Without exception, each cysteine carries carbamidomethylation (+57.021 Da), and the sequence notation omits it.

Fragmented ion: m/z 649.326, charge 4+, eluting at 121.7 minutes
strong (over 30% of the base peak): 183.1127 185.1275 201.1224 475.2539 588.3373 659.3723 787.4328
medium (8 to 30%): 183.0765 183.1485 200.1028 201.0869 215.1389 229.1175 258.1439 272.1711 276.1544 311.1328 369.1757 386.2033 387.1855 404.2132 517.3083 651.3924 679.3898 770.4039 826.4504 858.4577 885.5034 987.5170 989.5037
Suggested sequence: EVTGVDFWKEMTLAEAQALAQEK 0.90
Mods: none
Theoretical neutral mass: 2593.2734 Da
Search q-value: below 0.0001
Measured neutral mass: 2593.275 Da
Explained peaks: 183.0765 is AE-H2O internal; 185.1275 is LA internal; 200.1028 is AQ internal; 201.0869 is AE internal; 201.1224 is a2; 215.1389 is TL internal; 229.1175 is b2; 258.1439 is y2-H2O; 276.1544 is y2; 369.1757 is b4-H2O; 386.2033 is y3-H2O; 387.1855 is b4; 404.2132 is y3; 475.2539 is y4; 588.3373 is y5; 659.3723 is y6; 770.4039 is y7-NH3; 787.4328 is y7; 858.4577 is y8; 987.5170 is y9

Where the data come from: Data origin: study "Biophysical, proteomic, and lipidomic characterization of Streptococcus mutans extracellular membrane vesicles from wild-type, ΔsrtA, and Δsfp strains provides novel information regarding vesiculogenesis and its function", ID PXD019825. The biological material was derived from Streptococcus mutans serotype C. Conditions of this sample: material: cytoplasmic membrane; medium: Terleckyj defined medium; genotype: srtA deletion. Digestion enzyme: trypsin. Run on Q Exactive HF.